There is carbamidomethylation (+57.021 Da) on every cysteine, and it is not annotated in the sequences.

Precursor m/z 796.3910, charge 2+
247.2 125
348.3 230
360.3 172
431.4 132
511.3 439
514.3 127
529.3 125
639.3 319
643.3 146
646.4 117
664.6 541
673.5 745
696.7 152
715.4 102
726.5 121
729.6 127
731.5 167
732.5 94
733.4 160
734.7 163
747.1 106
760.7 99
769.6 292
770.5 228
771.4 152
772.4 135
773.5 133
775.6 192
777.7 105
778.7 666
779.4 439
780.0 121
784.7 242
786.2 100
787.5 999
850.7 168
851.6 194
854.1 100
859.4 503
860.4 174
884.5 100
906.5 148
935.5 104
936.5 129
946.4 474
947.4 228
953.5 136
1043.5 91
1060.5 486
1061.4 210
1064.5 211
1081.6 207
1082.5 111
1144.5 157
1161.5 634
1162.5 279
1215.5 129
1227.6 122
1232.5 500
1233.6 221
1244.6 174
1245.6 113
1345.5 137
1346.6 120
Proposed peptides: {"VFLATNSGYQYSNK": "99%"}
Cleavages seen: 10 of 13
Observed mass: 1590.767 Da
Residues the ladder does not order: G8-Y9, S12-K14
Fragment annotation: 348.3 = y3; 511.3 = y4; 639.3 = y5; 859.4 = y7; 946.4 = y8; 1060.5 = y9; 1161.5 = y10; 1232.5 = y11; 1345.5 = y12; 673.5 = y12(2+); 747.1 = y13(2+); 247.2 = b2; 360.3 = b3; 431.4 = b4; 646.4 = b6; 733.4 = b7; 953.5 = b9; 1081.6 = b10; 1244.6 = b11; 1144.5 = y10-NH3; 1215.5 = y11-NH3; 514.3 = b5-H2O; 715.4 = b7-H2O; 935.5 = b9-H2O; 936.5 = b9-NH3; 1064.5 = b10-NH3; 1227.6 = b11-NH3; 787.5 = precursor-H2O(2+); 860.4 = y7 M+1; 947.4 = y8 M+1; 1061.4 = y9 M+1; 1082.5 = b10 M+1; 1162.5 = y10 M+1; 1233.6 = y11 M+1; 1245.6 = b11 M+1; 1346.6 = y12 M+1

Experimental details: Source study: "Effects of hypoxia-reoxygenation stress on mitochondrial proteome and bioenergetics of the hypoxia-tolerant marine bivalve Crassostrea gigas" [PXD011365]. The sample was sourced from Magallana gigas. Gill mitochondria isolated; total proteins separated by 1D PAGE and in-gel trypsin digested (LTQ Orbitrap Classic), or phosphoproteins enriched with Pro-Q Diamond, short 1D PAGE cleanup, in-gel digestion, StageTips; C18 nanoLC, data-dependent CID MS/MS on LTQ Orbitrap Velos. Experimental condition: material: gill mitochondria; extract: phosphoprotein-enriched mitochondrial proteins. Peptides were produced with trypsin as the protease. Low-resolution MS/MS; allow 0.5 m/z on fragment masses.